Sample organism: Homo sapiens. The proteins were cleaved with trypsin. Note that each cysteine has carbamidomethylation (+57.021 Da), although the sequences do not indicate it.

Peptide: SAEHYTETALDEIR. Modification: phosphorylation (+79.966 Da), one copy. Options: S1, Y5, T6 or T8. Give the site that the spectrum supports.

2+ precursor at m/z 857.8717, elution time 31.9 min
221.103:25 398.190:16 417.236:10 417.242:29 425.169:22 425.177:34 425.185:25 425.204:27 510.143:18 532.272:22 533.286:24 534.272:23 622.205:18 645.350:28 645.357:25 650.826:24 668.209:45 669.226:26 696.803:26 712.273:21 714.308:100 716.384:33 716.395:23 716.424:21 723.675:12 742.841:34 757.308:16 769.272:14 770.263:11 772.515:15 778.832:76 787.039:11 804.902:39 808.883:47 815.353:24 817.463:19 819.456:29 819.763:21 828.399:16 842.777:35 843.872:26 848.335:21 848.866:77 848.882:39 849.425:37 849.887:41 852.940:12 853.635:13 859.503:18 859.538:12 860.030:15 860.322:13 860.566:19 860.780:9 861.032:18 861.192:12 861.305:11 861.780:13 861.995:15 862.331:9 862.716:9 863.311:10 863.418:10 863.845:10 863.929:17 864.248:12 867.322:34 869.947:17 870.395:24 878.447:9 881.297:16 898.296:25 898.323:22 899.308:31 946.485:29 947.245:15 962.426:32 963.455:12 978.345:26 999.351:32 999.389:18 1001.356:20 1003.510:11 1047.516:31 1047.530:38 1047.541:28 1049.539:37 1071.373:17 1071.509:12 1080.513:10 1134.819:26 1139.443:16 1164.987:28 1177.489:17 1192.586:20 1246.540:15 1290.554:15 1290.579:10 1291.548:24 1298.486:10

Y5, not T6, is consistent with b5+ at 668.209 and y9+ at 1047.530. Fits Y5, not T8: b5+ at 668.209, y8+ at 946.485 and y9+ at 1047.530. b4+ at 425.177, y11++ at 714.308 and y12++ at 778.832 can be matched with the modification on Y5, but not with it on S1. The site is Y5, and the peptide is written SAEHY[Phospho]TETALDEIR.

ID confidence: 99%
Identified fragments:
mz,ion
417.242,y3+
532.272,y4+
645.357,y5+
716.395,y6+
946.485,y8+
1047.530,y9+
1290.554,y10+
714.308,y11++
778.832,y12++
425.177,b4+
668.209,b5+
898.296,b7+
999.351,b8+
1298.486,b11+
808.883,precursor-H3PO4++
848.866,precursor-H2O++